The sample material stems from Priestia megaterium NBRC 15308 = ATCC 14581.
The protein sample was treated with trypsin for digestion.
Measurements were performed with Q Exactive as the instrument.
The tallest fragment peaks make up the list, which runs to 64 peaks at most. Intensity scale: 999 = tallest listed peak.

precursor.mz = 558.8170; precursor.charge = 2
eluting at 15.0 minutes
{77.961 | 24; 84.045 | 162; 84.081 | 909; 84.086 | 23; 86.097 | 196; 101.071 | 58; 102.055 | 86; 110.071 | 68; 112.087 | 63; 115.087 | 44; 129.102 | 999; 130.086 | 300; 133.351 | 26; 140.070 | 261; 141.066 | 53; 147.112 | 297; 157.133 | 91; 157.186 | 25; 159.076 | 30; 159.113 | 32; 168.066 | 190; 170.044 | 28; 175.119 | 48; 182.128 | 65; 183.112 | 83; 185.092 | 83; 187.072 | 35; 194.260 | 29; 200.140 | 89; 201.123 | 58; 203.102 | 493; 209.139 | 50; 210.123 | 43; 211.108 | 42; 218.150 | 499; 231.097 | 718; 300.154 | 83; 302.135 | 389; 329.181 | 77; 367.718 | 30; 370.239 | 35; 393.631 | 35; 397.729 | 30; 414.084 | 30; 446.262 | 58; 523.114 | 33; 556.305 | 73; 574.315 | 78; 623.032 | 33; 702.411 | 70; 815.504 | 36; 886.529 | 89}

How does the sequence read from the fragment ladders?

The precursor is at m/z 558.8170, its charge is 2+, and its neutral mass is 1115.619 Da.

The y ions, taken from the C-terminus, build up from water plus a proton (19.018):
y1 147.112: +128.094 = K
y2 218.150: +71.038 = A
y4 446.262: +228.112 = a gap, perhaps D + L/I, or E + V, or M + P
y5 574.315: +128.053 = Q
y6 702.411: +128.096 = K
y7 815.504: +113.093 = L/I
y8 886.529: +71.025 = A
End of the y ladder to MH+: 230.10 = a gap, perhaps E + T, or M + V

With a proton (1.007) as the starting point, the b ladder from the N-terminus reads:
b2 231.097: +230.090 = a gap, perhaps E + T, or M + V
b3 302.135: +71.038 = A

Reading, N- to C-terminus: [gap 230.090]ALKQ[gap 228.112]AK (unresolved stretches are given as masses). Read L as L or I.

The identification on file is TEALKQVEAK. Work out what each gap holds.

TE accounts for the 230.090 gap (calc. 230.090).
VE accounts for the 228.112 gap (calc. 228.111).
The peptide's calculated mass is 1115.619 Da.

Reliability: high, 99%
Peaks accounted for:
- 147.11: y1
- 218.15: y2
- 446.26: y4
- 574.32: y5
- 702.41: y6
- 815.50: y7
- 886.53: y8
- 231.10: b2
- 302.14: b3
- 129.10: y1-H2O
- 130.09: y1-NH3
- 200.14: y2-H2O
- 201.12: y2-NH3
- 329.18: y3-H2O
- 556.31: y5-H2O
- 203.10: a2
- 300.15: VEA internal
- 84.05: immonium E-H2O
- 84.08: immonium K-NH3
- 86.10: immonium L/I
- 101.07: immonium Q
- 102.06: immonium E